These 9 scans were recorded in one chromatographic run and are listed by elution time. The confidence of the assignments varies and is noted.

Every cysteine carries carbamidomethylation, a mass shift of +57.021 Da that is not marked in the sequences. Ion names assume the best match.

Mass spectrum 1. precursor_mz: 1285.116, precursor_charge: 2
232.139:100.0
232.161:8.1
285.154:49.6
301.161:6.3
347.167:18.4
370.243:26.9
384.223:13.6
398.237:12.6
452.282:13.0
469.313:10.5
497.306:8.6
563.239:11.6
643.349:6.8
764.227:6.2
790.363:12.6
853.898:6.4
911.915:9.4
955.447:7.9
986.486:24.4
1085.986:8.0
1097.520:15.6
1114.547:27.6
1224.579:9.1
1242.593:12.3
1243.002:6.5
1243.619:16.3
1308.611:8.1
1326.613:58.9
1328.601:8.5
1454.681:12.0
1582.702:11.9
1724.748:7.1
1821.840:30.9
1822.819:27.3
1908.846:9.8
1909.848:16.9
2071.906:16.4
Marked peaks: 232.139 (y2), 1326.613 (y12), 285.154 (b3), 1821.840 (y17), 1114.547 (y10), 370.243 (a4), 986.486 (y9), 347.167 (y3), 1909.848 (y18 13C), 2071.906 (y19), 1097.520 (y10-NH3), 384.223 (int. GNLV), 398.237 (b4), 790.363 (y7), 1242.593 (b12), 1454.681 (b14), 563.239 (y5), 469.313 (a5), 1908.846 (y18), 1224.579 (b12-H2O), 497.306 (b5), 1308.611 (y12-H2O), 1085.986 (y20++), 1724.748 (y16), 643.349 (b6-NH3), 853.898 (y16-H2O++)
Candidate peptides: {"IGNLVYSPSSSHPDQPVNLSEN(deam)GR with an M+1 precursor": "85%"}
Mods: deamidation on N22
Matched intensity: 81%
Stretches of unproven order: I1-N3, S9-H12, P13-D14, P16-V17, N18-L19, S20-E21, G23-R24

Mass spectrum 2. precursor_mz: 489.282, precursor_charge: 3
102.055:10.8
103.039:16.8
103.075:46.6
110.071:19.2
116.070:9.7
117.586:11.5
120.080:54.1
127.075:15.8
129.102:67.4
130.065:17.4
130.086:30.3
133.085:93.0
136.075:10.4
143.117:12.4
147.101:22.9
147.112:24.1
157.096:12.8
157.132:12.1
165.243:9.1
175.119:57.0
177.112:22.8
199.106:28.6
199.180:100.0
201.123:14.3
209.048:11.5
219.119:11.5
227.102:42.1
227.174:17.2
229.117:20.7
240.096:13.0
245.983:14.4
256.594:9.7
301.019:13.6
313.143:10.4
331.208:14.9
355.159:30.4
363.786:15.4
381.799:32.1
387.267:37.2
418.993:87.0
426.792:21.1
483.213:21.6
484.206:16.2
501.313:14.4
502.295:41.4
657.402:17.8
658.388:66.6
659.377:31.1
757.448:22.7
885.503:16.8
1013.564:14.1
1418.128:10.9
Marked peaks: 199.180 (a2), 658.388 (y6), 175.119 (y1), 502.295 (y4), 387.267 (y3), 355.159 (int. PEQ), 757.448 (y7), 483.213 (int. PEQQ), 227.174 (b2), 885.503 (y8), 1013.564 (y9), 102.055 (imm. E)
Candidate peptides: {"LIPEQQVGVN(deam)IVR": "99%"}
Mods: deamidation on N10
Matched intensity: 31%
Stretches of unproven order: P3-E4, G8-V9, I11-V12

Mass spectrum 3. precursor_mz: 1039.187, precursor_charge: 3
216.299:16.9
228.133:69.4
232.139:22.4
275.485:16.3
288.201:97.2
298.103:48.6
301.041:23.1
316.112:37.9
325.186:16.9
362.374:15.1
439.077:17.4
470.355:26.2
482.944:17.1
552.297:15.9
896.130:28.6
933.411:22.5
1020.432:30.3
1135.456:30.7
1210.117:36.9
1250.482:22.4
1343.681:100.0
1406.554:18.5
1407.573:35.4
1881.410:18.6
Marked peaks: 1343.681 (y13), 288.201 (y2), 298.103 (b3-H2O), 316.112 (b3), 1210.117 (y22++)
Candidate peptides: {"EADLPAVENHLSRPEIQQAAATGQGQDIR with an M+1 precursor": "60%"}

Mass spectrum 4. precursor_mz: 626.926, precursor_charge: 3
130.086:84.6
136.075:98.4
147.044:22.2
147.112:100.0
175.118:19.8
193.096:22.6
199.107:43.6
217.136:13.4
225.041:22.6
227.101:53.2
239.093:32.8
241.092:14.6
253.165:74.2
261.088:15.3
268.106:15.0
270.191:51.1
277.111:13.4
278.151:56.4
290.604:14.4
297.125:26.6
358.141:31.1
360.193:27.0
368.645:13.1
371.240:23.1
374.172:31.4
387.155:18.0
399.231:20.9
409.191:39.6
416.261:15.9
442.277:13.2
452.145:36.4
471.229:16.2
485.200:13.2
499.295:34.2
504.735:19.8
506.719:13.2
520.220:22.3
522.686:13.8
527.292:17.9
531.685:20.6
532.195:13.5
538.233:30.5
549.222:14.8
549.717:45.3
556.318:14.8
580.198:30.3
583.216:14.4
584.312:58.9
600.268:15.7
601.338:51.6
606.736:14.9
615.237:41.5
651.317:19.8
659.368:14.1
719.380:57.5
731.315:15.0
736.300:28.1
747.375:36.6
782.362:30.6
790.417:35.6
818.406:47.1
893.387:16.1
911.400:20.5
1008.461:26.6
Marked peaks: 147.112 (y1), 136.075 (imm. Y), 130.086 (y1-NH3), 253.165 (b2-NH3), 278.151 (y2), 227.101 (int. PE), 270.191 (b2), 199.107 (int. PE-CO), 409.191 (y3), 452.145 (b3), 374.172 (int. EMI), 358.141 (int. PEM), 782.362 (y6), 538.233 (y4), 580.198 (b4), 1008.461 (y8), 520.220 (y4-H2O), 911.400 (y7), 651.317 (y5), 504.735 (y8++), 471.229 (int. PEMI), 893.387 (y7-H2O), 600.268 (int. PEMIE), 261.088 (int. EM), 549.222 (b9++), 290.604 (b4++)
Candidate peptides: {"LREQGYAPEMIEMMK with an iron(III) ion in place of three protons (+52.911 Da); the site is not settled": "90%"}

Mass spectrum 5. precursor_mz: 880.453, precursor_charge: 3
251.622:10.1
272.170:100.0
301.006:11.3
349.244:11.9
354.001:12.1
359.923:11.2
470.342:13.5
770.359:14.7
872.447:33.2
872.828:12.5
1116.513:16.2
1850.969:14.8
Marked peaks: 272.170 (y2), 872.447 (y8), 1116.513 (y10)
Candidate peptides: {"KPAAESTSPQSLVLLDEPVTSTDPR with an M+1 precursor": "60%"}

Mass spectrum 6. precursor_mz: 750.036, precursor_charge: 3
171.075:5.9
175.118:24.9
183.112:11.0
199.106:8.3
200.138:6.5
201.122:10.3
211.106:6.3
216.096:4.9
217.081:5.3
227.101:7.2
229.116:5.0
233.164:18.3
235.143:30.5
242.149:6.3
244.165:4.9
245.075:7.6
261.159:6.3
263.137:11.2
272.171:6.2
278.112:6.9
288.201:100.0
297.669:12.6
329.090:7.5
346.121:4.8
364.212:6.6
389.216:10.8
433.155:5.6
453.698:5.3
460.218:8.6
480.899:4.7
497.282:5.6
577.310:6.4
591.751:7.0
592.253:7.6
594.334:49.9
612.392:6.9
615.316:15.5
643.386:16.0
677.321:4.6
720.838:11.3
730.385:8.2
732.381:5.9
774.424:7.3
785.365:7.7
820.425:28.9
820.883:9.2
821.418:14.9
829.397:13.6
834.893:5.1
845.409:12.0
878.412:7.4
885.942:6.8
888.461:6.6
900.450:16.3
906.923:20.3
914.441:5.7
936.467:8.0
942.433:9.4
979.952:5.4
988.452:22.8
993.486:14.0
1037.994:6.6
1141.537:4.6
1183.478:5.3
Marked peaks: 288.201 (y2), 235.143 (a2), 175.118 (y1), 615.316 (y10++), 993.486 (y17++), 829.397 (y14++), 845.409 (y7), 263.137 (b2), 942.433 (y8-H2O), 820.883 (y14-NH3++), 460.218 (b4-H2O), 730.385 (y6), 936.467 (y16++), 885.942 (y15++), 914.441 (b16-H2O++)
Candidate peptides: {"VYNTIQQGDLRN(deam)DVMPDLR": "95%"}
Mods: deamidation on N12
Matched intensity: 37%
Stretches of unproven order: V1-Y2, Q6-D9, L10-N12, V14-D17

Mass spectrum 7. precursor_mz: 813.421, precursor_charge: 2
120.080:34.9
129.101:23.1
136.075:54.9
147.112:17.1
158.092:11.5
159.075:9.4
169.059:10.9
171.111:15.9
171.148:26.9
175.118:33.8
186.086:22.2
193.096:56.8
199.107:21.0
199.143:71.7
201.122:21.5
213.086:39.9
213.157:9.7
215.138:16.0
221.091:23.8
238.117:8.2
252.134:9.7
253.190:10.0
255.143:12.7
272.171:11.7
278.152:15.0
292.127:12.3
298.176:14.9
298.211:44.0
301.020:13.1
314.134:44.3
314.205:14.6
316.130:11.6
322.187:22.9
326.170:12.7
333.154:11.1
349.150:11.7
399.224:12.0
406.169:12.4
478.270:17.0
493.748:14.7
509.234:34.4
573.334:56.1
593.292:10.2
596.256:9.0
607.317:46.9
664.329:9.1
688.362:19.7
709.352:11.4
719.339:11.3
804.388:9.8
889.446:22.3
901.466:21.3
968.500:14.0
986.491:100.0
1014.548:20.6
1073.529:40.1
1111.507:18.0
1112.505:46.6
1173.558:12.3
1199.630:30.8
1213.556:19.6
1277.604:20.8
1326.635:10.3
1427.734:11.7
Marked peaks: 573.334 (y5), 314.134 (b3), 175.118 (y1), 1199.630 (y11), 901.466 (y8), 199.107 (b2), 1014.548 (y9), 688.362 (y6), 171.111 (a2), 255.143 (y2-NH3), 326.170 (int. PDI), 399.224 (int. SLTP), 1427.734 (y13), 272.171 (y2), 158.092 (y1-NH3)
Candidate peptides: {"TPDIGQLNVN(deam)SLTPR": "98%"}
Mods: deamidation on N10
Matched intensity: 23%
Stretches of unproven order: T1-P2, G5-Q6, N8-V9, S11-T13

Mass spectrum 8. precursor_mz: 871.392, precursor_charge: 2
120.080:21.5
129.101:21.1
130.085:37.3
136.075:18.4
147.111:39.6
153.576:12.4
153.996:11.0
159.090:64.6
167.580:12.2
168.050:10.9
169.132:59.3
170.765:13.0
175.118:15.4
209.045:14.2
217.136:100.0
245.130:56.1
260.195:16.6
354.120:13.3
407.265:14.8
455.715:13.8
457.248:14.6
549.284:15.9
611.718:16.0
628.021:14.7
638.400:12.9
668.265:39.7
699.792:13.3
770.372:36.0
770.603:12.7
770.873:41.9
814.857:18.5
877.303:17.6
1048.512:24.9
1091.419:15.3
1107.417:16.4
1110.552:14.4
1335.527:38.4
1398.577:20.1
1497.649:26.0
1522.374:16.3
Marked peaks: 217.136 (a2), 245.130 (b2), 668.265 (b11++), 147.111 (y1), 1335.527 (b11), 130.085 (y1-NH3), 1497.649 (y12), 120.080 (imm. F), 129.101 (y1-H2O), 1398.577 (y11), 814.857 (y13++), 260.195 (y2), 1107.417 (b9), 407.265 (y3), 699.792 (y11++)
Candidate peptides: {"IMVDENMHDIDFLK and a sodium ion in place of a proton (+21.982 Da), position not fixed by the fragments": "90%"}

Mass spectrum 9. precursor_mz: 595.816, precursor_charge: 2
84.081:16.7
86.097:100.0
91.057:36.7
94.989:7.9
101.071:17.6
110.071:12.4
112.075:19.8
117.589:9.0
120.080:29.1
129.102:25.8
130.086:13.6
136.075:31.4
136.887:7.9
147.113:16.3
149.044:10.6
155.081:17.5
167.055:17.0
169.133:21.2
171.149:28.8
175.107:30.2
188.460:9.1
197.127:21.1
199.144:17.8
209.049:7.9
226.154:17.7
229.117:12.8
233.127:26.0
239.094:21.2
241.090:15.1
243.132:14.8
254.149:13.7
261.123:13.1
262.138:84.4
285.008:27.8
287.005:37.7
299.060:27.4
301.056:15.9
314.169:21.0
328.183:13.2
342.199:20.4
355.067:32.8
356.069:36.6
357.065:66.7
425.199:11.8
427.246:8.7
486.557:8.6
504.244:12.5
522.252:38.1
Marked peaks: 86.097 (imm. L/I), 262.138 (y2), 522.252 (y4), 136.075 (imm. Y), 175.107 (y1), 171.149 (a2), 314.169 (b3), 342.199 (int. DLL), 199.144 (b2), 328.183 (int. VDL), 504.244 (y4-H2O), 425.199 (y3)
Candidate peptides: {"VVDLLEPYSK(fo)": "70%", "VVDLLEPYS(fo)K": "20%"}
Localization is not certain.

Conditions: The sample was taken from Nitrospira moscoviensis. Experimental condition: run type: fraction series; strain: M-1; genome: NZ_CP011801.1; material: cells; medium: NOB mineral salts medium with nitrite; setting: membrane bioreactor, steady state; extract: soluble protein fraction, high pH reversed-phase fractionated; fraction: high pH fraction 4. The sample was digested using trypsin. Instrument: Q Exactive.